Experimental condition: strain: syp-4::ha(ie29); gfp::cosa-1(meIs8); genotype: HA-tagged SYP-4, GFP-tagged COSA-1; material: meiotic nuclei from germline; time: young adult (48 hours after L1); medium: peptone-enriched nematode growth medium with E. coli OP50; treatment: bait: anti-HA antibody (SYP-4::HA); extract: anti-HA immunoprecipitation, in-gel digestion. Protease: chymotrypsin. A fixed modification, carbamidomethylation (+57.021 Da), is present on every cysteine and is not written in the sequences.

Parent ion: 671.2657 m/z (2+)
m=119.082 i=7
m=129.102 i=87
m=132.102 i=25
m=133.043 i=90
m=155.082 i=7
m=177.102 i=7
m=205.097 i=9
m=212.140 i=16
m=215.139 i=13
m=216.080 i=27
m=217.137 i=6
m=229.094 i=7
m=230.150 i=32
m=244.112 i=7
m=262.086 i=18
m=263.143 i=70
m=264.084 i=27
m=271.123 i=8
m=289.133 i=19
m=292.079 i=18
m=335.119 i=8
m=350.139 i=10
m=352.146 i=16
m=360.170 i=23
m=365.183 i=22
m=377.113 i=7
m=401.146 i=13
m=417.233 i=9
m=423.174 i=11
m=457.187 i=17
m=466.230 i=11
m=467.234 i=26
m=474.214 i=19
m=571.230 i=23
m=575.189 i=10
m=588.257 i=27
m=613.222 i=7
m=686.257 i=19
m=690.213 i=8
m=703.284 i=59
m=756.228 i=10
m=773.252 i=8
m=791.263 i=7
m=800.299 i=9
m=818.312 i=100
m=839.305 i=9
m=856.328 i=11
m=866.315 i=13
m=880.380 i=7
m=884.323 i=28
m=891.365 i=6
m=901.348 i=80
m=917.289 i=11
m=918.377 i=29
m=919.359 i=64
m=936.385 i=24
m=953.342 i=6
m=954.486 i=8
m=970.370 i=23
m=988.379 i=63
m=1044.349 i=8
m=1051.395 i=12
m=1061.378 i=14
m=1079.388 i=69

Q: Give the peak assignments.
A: y1 +L at 132.10, y2 +M at 263.14, y3 +C at 423.17, b2 +KC at 289.13, b3 +A at 360.17, b4 +N at 474.21, b5 +N at 588.26, b6 +D at 703.28, b6²⁺ at 352.15, b7 +D at 818.31, b8 +T at 919.36, b9 +C at 1079.39, b2-H2O at 271.12, b4-NH3 at 457.19, b5-NH3 at 571.23, b6-NH3 at 686.26, b7-H2O at 800.30, b7-NH3²⁺ at 401.15, b8-H2O at 901.35, b9-H2O at 1061.38, a8 at 891.37, a9 at 1051.40, internal NN at 229.09, internal TC at 262.09, internal CM-CO at 264.08, internal CM at 292.08, internal DTC at 377.11, Imm-C(cam) at 133.04

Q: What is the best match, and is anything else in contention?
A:
  KCANNDDTCML (99%)

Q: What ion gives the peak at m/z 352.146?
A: m/z: 352.146 | Ion: b6²⁺ | Description: the first 6 residues (KCANND), charge 2+

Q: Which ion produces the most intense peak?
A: m/z: 818.312 | Ion: b7 | Description: the first 7 residues (KCANNDD), charge 1+

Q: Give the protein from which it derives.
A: Proliferating cell nuclear antigen (pcn-1, O02115), residues 80 to 90.

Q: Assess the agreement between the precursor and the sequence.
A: The calculated value is m/z 671.2652, and the resulting error is +0.7 ppm.